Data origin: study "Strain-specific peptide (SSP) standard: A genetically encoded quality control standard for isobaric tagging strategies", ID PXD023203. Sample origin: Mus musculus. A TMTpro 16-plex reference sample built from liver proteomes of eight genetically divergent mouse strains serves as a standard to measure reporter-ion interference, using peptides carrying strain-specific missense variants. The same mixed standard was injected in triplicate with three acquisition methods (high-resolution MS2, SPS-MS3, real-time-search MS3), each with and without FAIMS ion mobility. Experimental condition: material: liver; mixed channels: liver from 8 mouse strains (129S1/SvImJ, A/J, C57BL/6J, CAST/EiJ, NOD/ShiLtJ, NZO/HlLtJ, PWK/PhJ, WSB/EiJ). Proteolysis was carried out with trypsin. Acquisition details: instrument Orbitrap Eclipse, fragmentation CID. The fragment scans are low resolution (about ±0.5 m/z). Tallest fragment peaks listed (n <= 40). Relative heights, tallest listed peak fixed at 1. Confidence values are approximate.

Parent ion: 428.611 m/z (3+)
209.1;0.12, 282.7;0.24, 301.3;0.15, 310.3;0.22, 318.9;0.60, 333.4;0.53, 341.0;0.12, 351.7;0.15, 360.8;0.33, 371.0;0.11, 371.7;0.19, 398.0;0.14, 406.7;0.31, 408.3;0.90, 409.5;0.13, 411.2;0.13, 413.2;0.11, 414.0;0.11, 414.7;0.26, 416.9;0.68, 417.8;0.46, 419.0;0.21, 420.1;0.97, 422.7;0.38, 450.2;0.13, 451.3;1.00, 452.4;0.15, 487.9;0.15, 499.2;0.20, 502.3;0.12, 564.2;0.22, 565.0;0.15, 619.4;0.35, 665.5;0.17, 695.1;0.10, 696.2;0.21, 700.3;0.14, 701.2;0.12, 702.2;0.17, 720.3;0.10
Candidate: (tmtpro)-GSVATLK(tmtpro) (more likely than not); or (tmtpro)-SVAGTLK(tmtpro) (less likely)
Different peptides fit this precursor.
Explained peaks for the leading candidate:
209.1;0.12 [?], 282.7;0.24 [?], 301.3;0.15 [?], 310.3;0.22 [b4^2], 318.9;0.60 [?], 333.4;0.53 [y3^2], 341.0;0.12 [?], 351.7;0.15 [?], 360.8;0.33 [b5^2], 371.0;0.11 [?], 371.7;0.19 [?], 398.0;0.14 [?], 406.7;0.31 [?], 408.3;0.90 [b6-H2O^2], 409.5;0.13 [?], 411.2;0.13 [?], 413.2;0.11 [?], 414.0;0.11 [?], 414.7;0.26 [?], 416.9;0.68 [?], 417.8;0.46 [?], 419.0;0.21 [?], 420.1;0.97 [?], 422.7;0.38 [precursor-H2O^3], 450.2;0.13 [?], 451.3;1.00 [y1], 452.4;0.15 [y1+i], 487.9;0.15 [?], 499.2;0.20 [?], 502.3;0.12 [?], 564.2;0.22 [?], 565.0;0.15 [?], 619.4;0.35 [b4], 665.5;0.17 [y3], 695.1;0.10 [?], 696.2;0.21 [?], 700.3;0.14 [?], 701.2;0.12 [?], 702.2;0.17 [?], 720.3;0.10 [b5]